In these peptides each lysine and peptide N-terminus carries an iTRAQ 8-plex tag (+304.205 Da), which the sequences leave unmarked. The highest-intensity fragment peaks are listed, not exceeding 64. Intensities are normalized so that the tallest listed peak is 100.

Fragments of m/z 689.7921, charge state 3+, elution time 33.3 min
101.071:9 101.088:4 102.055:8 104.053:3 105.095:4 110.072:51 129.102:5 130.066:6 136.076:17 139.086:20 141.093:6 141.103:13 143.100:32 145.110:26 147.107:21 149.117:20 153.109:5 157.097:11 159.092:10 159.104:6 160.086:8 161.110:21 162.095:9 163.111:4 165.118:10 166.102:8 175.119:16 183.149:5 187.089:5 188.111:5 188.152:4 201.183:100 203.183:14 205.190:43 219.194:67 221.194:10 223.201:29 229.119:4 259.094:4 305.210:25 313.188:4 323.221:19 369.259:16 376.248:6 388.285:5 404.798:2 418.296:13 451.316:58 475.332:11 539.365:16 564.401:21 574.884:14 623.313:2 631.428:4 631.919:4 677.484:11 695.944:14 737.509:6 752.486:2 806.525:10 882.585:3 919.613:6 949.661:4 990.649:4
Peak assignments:
101.071 imm(Q)
102.055 imm(E)
305.210 intact tag
313.188 LQA internal
369.259 b1^2
451.316 y1
475.332 b3^2
539.365 b4^2
564.401 y2
574.884 b5^2
631.428 b6^2
677.484 y3
695.944 b7^2
737.509 b1
752.486 b8^2
806.525 y4
919.613 y5
949.661 b3
990.649 y6
Leading candidate: KVLQALELLK
Assignment confidence: 99%
Theoretical neutral mass: 2066.3595 Da; Precursor mass error: -2.4 ppm; Explained intensity: 26%; Neutral mass: 2066.354 Da; Order taken from the database: V2-L3

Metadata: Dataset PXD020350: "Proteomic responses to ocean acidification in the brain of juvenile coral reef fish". Sample origin: Acanthochromis polyacanthus. The sample was digested using trypsin. Instrument = Q Exactive HF.